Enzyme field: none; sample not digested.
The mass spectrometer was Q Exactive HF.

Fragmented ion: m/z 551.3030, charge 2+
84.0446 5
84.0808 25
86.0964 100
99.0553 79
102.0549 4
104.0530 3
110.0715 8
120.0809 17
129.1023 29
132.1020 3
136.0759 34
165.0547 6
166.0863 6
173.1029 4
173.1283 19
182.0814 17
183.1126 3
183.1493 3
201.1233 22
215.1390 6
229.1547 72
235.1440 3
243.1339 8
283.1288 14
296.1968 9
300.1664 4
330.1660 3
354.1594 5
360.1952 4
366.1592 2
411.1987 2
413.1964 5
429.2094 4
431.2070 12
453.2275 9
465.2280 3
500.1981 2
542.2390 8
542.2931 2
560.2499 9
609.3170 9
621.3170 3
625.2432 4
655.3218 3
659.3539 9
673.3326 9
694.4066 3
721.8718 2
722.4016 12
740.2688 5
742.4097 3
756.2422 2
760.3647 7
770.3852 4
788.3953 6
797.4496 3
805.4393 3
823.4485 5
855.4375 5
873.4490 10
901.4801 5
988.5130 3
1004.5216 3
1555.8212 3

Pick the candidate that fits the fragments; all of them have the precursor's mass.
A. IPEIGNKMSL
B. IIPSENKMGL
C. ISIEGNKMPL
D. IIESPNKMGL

Choice C (ISIEGNKMPL).

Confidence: very strong, 99%
Annotated peaks:
  132.1020 y1 +L
  229.1547 y2 +P
  360.1952 y3 +M
  659.3539 y6 +GNK
  788.3953 y7 +E
  901.4801 y8 +I
  988.5130 y9 +S
  201.1233 b2 +IS
  742.4097 b7
  873.4490 b8 +M
  770.3852 y7-18
  183.1126 b2-18
  296.1968 b3-18
  855.4375 b8-18
  173.1283 a2
  542.2931 precursor-18(2+)
  215.1390 IE-28 internal
  243.1339 IE internal
  300.1664 GNK internal
  330.1660 SIE internal
  429.2094 EGNK internal
  431.2070 GNKM internal
  84.0446 immonium E-18
  84.0808 immonium K-17
  86.0964 immonium L/I
  102.0549 immonium E
  104.0530 immonium M